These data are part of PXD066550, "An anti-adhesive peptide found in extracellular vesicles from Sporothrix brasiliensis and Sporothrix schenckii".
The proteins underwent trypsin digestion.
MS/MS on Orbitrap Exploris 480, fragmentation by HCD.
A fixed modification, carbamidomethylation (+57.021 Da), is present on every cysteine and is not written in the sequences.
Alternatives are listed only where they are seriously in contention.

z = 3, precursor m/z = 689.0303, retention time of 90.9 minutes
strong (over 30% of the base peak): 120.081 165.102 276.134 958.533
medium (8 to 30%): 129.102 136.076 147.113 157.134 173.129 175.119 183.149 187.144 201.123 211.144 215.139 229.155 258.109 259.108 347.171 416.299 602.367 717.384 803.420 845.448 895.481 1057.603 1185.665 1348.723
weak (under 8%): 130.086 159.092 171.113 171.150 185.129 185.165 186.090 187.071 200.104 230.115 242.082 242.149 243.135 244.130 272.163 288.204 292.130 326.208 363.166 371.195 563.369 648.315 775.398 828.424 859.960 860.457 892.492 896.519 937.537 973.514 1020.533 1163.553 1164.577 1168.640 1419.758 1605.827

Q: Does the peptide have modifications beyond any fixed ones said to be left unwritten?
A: Negative.

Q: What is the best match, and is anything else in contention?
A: FQAIGEAYQVLQDADLRK
How sure: 99%

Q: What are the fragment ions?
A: 120.08 is immonium F | 129.10 is y1-H2O | 130.09 is y1-NH3 | 136.08 is immonium Y | 147.11 is y1 | 157.13 is AI-CO internal | 171.11 is IG internal | 185.13 is AI internal | 187.07 is GE internal | 200.10 is QA internal | 242.15 is LQ internal | 258.11 is GEA internal | 259.11 is b2-NH3 | 276.13 is b2 | 292.13 is YQ internal | 347.17 is b3 | 363.17 is AYQ internal | 371.20 is AIGE internal | 416.30 is y3 | 602.37 is y5 | 717.38 is y6 | 803.42 is y14^2+ | 828.42 is y7-NH3 | 845.45 is y7 | 859.96 is y15^2+ | 860.46 is y15^2+ isotope | 895.48 is y16^2+ | 958.53 is y8 | 1057.60 is y9 | 1168.64 is y10-NH3 | 1185.67 is y10 | 1348.72 is y11 | 1419.76 is y12 | 1605.83 is y14

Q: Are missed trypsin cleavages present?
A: 1 in total, after R17.